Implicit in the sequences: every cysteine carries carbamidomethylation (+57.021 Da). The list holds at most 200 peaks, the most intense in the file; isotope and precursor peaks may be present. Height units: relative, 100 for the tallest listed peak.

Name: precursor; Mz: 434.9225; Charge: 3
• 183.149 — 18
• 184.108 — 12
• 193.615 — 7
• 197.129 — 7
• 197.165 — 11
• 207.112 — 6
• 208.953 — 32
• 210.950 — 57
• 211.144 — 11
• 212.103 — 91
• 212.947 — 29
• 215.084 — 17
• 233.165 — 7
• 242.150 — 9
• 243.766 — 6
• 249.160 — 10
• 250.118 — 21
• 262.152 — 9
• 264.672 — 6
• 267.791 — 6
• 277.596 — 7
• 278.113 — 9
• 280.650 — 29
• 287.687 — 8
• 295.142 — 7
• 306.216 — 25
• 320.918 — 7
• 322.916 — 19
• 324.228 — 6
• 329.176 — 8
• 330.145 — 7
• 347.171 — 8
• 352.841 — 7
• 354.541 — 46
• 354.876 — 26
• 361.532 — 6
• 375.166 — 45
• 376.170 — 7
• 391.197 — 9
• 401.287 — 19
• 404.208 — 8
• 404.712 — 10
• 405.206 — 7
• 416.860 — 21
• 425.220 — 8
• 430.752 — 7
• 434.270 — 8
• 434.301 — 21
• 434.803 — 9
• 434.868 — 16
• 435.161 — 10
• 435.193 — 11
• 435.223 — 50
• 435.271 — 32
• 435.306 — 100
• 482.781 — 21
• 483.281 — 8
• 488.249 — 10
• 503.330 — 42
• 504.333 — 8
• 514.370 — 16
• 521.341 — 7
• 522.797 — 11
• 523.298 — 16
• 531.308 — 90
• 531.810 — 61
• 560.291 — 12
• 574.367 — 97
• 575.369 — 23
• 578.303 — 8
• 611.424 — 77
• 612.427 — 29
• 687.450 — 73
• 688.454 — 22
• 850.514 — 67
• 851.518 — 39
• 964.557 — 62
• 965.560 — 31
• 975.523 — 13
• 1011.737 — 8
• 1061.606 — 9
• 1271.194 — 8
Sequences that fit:
1. AGLPNYLASLKR	confident, 99%
PTMs: none | Elemental formula: C59H99N17O16 | Calculated monoisotopic mass: 1301.7456 Da | Precursor mass error: +0.1 ppm | Share of listed intensity explained: 47% | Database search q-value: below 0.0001 | Protein match: Exocyst complex protein EXO70 (CTHT_0034090, G0S641) | Residues whose order the peaks leave open: A1-L3, S9-R12
Identified fragments:
- 242.150: b3
- 287.687: y5++
- 354.541: y9+++
- 354.876: y9+++ iso1
- 375.166: internal-PNY
- 376.170: internal-PNY iso1
- 391.197: internal-NYL
- 435.223: internal-YLAS
- 482.781: y8++
- 483.281: y8++ iso1
- 488.249: internal-LPNY
- 503.330: y4
- 504.333: y4 iso1
- 522.797: y9-NH3++
- 531.308: y9++
- 531.810: y9++ iso1
- 574.367: y5
- 575.369: y5 iso1
- 687.450: y6
- 688.454: y6 iso1
- 850.514: y7
- 851.518: y7 iso1
- 964.557: y8
- 965.560: y8 iso1
- 1061.606: y9
Apparently also in the isolation window: KHNPTIPILLR [z=3] - y3 401.287, y4 514.370, b5 578.303, y5 611.424

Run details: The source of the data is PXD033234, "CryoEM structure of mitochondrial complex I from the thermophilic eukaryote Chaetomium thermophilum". Sample origin: Thermochaetoides thermophila. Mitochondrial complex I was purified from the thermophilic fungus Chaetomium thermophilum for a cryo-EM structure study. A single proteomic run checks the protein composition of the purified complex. Protein cleavage by trypsin. Recorded with HCD fragmentation (instrument: Orbitrap Fusion Lumos).